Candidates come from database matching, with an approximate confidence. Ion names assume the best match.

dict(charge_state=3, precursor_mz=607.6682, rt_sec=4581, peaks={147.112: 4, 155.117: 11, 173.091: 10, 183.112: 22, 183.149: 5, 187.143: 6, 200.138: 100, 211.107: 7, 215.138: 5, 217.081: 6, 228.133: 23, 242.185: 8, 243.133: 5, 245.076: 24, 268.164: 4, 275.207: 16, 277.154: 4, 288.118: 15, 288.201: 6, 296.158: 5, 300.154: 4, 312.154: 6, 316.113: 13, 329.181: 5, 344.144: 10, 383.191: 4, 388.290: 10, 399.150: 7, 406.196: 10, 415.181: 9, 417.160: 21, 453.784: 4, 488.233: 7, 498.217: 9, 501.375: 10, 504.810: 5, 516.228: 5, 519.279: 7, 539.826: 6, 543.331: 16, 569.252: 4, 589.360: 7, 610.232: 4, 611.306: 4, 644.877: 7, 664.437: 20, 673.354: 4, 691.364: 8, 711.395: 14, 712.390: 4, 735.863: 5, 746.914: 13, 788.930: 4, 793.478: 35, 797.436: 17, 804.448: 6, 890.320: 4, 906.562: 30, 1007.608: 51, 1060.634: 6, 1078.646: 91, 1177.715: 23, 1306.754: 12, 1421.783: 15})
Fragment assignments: 147.11 y(1), 275.21 y(2), 388.29 y(3), 501.38 y(4), 664.44 y(5), 793.48 y(6), 906.56 y(7), 453.78 y(7)^2, 1007.61 y(8), 1078.65 y(9), 539.83 y(9)^2, 1177.72 y(10), 589.36 y(10)^2, 1306.75 y(11), 1421.78 y(12), 711.40 y(12)^2, 746.91 y(13)^2, 797.44 y(14)^2, 228.13 b(2), 329.18 b(3), 1060.63 y(9)-18, 644.88 y(11)-18^2, 788.93 y(14)-17^2, 211.11 b(2)-17, 312.15 b(3)-17, 383.19 b(4)-17, 498.22 b(5)-17, 200.14 a(2), 173.09 int. TA, 187.14 int. LT-28, 215.14 int. LT, 217.08 int. DE-28, 242.19 int. LK, 243.13 int. LE, 245.08 int. DE, 277.15 int. YL, 288.12 int. TAD, 300.15 int. EVA, 316.11 int. ADE, 344.14 int. DEV, 406.20 int. LEY, 415.18 int. ADEV, 417.16 int. TADE, 519.28 int. LEYL
Leading candidate: NLTADEVATLEYLLKK, 0.99
Modified residues: none; Formula: C82H137N19O27; Monoisotopic mass: 1819.9931 Da; Precursor mass error: -5.7 ppm; Bonds covered: 14 of 15; Measured neutral mass: 1819.983 Da; Stretches of unproven order: N1-L2

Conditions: Protease used: trypsin. Mass spectrometer Orbitrap Fusion Lumos, fragmentation HCD.